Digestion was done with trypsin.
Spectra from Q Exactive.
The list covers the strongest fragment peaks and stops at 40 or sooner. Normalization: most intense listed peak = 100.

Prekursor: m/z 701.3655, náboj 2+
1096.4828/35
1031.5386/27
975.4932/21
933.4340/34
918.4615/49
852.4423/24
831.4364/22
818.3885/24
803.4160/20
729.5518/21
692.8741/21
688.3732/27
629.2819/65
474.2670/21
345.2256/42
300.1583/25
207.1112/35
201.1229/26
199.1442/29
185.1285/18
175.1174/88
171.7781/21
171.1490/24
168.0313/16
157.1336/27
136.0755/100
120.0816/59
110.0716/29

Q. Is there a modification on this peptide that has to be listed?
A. The answer is no.

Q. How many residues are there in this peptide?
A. 12 residues.

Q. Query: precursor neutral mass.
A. 1400.716 Da [(m/z − 1.00728) × 2].

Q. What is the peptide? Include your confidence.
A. QELIDSLEEAVR 99%

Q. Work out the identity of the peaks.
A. y1 at 175.1174, int(EAV) at 300.1583, y3 at 345.2256, y4 at 474.2670, y7 at 803.4160, y8 at 918.4615, y9 at 1031.5386